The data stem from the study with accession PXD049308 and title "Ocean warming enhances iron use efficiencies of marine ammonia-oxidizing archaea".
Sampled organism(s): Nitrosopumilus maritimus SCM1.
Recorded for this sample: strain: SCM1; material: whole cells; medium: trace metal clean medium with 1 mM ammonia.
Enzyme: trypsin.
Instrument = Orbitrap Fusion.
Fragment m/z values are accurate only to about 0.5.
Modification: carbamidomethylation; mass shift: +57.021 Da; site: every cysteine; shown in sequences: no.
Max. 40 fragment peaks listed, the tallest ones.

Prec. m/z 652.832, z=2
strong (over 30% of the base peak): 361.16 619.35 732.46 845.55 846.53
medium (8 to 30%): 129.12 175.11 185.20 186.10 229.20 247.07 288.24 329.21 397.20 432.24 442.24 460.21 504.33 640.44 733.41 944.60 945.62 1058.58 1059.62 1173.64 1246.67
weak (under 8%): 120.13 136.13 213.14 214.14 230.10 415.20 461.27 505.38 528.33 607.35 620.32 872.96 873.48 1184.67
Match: MDNVLLDSEIR (99%)
Modified residues: none
Calculated mass: 1303.6442 Da
Backbone bonds with an ion: 9 of 10
Source protein: Roadblock/LC7 family protein (Nmar_0370, A9A567)
Species: Nitrosopumilus maritimus
Annotation:
175.11: y1
288.24: y2
504.33: y4
619.35: y5
732.46: y6
845.55: y7
944.60: y8
1058.58: y9
1173.64: y10
247.07: b2
361.16: b3
460.21: b4
229.20: b2-H2O
442.24: b4-H2O
432.24: a4
505.38: y4 isotope
620.32: y5 isotope
733.41: y6 isotope
846.53: y7 isotope
945.62: y8 isotope
1059.62: y9 isotope